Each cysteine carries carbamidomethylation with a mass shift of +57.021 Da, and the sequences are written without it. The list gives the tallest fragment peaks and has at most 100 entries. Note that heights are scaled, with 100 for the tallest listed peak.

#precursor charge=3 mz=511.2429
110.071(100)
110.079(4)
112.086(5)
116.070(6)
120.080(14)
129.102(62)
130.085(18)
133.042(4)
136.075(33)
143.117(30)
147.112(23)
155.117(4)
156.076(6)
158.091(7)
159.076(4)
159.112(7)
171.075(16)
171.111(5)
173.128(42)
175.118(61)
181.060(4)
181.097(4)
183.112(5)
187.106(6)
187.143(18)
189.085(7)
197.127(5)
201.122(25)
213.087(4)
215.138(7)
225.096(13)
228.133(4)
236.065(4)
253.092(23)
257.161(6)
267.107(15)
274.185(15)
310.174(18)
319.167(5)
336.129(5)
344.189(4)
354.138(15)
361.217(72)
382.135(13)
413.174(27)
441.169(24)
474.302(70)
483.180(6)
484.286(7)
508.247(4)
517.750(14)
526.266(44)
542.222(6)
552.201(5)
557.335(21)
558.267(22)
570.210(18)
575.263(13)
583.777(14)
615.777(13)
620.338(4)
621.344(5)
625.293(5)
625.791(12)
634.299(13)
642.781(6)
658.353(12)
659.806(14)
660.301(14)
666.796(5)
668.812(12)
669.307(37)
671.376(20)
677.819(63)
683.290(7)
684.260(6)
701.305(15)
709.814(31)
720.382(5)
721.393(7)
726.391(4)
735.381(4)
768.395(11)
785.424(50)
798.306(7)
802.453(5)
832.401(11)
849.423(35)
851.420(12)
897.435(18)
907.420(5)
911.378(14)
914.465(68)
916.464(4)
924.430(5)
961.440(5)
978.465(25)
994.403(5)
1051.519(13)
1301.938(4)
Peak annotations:
175.118: y1
274.185: y2
361.217: y3
474.302: y4
621.344: y5
735.381: y6
849.423: y7
978.465: y8
558.267: y9^2+
615.777: y10^2+
709.814: y12^2+
201.122: b2
683.290: b6
911.378: b8
158.091: y1-17
257.161: y2-17
344.189: y3-17
557.335: y5-64
671.376: y6-64
785.424: y7-64
832.401: y7-17
914.465: y8-64
961.440: y8-17
1051.519: y9-64
526.266: y9-64^2+
583.777: y10-64^2+
677.819: y12-64^2+
701.305: y12-17^2+
183.112: b2-18
173.128: a2
336.129: int. TDH-18
354.138: int. TDH
382.135: int. DHE
441.169: int. STDH
483.180: int. TDHE
110.071: imm. H
112.086: imm. R-17
Potential peptides:
- ISTDHENNM[Oxidation]LSVR, 99%
Molecular formula: C61H102N20O24S; Calculated mass: 1530.7097 Da; Intensity explained: 58%; Bonds covered: 12 of 12; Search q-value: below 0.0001; From protein: NAD(P)H oxidase (H2O2-forming) (MEDL_7909, A0A8S3QDP3); Residues: 746-758; Species: Mytilus edulis; Order not shown by the fragments: none

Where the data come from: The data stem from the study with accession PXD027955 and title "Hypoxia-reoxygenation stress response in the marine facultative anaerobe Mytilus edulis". The origin of the sample is Mytilus edulis. Conditions of this sample: material: digestive gland mitochondria; extract: phosphoprotein enrichment; treatment: hypoxia-reoxygenation (10 min anoxia, 15 min reoxygenation). The digesting enzyme was trypsin. Data were collected on Q Exactive.